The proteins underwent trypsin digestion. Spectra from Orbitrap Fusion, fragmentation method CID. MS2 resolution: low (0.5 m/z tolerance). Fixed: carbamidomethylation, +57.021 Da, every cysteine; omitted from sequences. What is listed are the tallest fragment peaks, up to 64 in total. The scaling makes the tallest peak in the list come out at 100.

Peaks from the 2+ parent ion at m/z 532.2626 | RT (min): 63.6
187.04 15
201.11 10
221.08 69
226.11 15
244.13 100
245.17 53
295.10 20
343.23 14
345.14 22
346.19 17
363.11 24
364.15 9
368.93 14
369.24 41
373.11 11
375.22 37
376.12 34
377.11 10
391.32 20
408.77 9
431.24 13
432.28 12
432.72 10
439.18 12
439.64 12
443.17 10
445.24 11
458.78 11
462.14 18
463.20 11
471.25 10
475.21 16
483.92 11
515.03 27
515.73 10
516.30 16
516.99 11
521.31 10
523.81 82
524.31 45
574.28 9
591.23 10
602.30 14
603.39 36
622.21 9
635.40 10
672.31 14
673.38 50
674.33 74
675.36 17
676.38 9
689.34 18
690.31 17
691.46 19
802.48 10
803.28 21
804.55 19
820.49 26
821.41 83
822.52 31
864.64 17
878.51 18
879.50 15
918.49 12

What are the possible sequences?
ADGFAQVMPK, very strong

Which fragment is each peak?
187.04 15 b2
201.11 10 ?
221.08 69 ?
226.11 15 b3-H2O
244.13 100 b3 or y2
245.17 53 ?
295.10 20 ?
343.23 14 ?
345.14 22 ?
346.19 17 ?
363.11 24 a4
364.15 9 ?
368.93 14 ?
369.24 41 ?
373.11 11 b4-H2O
375.22 37 y3
376.12 34 ?
377.11 10 ?
391.32 20 b4
408.77 9 ?
431.24 13 ?
432.28 12 ?
432.72 10 ?
439.18 12 ?
439.64 12 ?
443.17 10 ?
445.24 11 ?
458.78 11 ?
462.14 18 b5
463.20 11 ?
471.25 10 ?
475.21 16 ?
483.92 11 ?
515.03 27 ?
515.73 10 ?
516.30 16 ?
516.99 11 ?
521.31 10 ?
523.81 82 ?
524.31 45 ?
574.28 9 ?
591.23 10 ?
602.30 14 y5
603.39 36 ?
622.21 9 ?
635.40 10 ?
672.31 14 b7-NH3
673.38 50 y6
674.33 74 ?
675.36 17 ?
676.38 9 ?
689.34 18 b7
690.31 17 ?
691.46 19 ?
802.48 10 ?
803.28 21 ?
804.55 19 ?
820.49 26 y7
821.41 83 ?
822.52 31 ?
864.64 17 ?
878.51 18 ?
879.50 15 ?
918.49 12 ?